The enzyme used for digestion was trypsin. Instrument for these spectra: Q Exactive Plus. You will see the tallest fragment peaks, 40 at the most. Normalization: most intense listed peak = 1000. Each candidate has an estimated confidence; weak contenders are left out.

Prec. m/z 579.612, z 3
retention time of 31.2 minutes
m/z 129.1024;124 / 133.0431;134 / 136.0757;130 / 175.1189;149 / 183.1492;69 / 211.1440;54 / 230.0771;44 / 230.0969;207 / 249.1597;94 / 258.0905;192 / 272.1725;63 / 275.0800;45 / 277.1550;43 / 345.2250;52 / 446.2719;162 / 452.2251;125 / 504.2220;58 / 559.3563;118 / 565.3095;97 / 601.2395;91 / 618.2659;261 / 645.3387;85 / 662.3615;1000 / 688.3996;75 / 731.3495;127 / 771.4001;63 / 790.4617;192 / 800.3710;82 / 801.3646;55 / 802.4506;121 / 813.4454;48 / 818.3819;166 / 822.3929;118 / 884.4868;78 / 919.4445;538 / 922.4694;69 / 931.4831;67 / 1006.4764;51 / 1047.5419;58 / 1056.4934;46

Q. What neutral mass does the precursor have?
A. In daltons, 1735.814, from (m/z − 1.00728) × 3.

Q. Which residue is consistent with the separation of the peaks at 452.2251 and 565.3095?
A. With a residue mass of 113.0841, leucine or isoleucine (L/I) matches the gap of 113.0844.

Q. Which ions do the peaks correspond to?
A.
662.3615  y_5+
919.4445  y_7+
618.2659  b_6+
230.0969  int(PC(cam)-CO)
258.0905  int(PC(cam))
818.3819  b_8+
175.1189  y_1+
133.0431  imm C(cam)
136.0757  imm Y
731.3495  b_7+
452.2251  y_3+
822.3929  y_6+
565.3095  y_4+
249.1597  int(LY-CO)
601.2395  b_6-NH3+
645.3387  y_5-NH3+
800.3710  b_8-H2O+
183.1492  int(PL-CO)
504.2220  b_5+
211.1440  int(PL)
1006.4764  y_8+
275.0800  int(C(cam)N)
277.1550  int(LY)

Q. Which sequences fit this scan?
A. KGGTC(cam)NLSPC(cam)PLYNR
Chance of being right: 99%

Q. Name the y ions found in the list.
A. y1, y3, y4, y5, y6, y7 and y8.